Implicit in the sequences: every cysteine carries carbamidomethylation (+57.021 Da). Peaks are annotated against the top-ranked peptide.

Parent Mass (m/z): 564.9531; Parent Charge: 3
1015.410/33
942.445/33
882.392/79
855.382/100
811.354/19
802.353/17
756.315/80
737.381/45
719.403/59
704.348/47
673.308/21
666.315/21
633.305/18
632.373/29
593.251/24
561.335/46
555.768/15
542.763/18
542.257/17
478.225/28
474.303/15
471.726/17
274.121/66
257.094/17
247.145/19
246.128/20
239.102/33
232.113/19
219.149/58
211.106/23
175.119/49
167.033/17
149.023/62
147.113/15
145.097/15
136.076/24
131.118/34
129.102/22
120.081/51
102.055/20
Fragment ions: y1 +R 175.119, y4 +TVV 474.303, y5 +S 561.335, y6 +A 632.373, y7 +S 719.403, b7 673.308, b8 +E 802.353, E immonium 102.055
First choice: DGKSEGVETASASTVVR, 0.90
Calculated mass: 1691.8326 Da; Precursor error: +2.9 ppm; Bond coverage: 7 of 16; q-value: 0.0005; Order not shown by the fragments: D1-V7, T9-A10, T14-V16
Probably mixed in: ICVYDTSDR [z=2] - b2 274.121, y4 478.225, y5 593.251, y6 756.315, y7 855.382, y8 1015.410

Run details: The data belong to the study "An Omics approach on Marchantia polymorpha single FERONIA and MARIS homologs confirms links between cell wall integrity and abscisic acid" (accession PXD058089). The sample was taken from Marchantia polymorpha. Recorded for this sample: run type: fraction series; material: thallus with rhizoids; pooled conditions: Tak-1, Tak-2, Mpfer-1, Mpmri-1; extract: strong cation exchange fractionation; fraction: SCX fraction 5. Enzyme: trypsin. Fragmentation: HCD; instrument: Q Exactive Plus.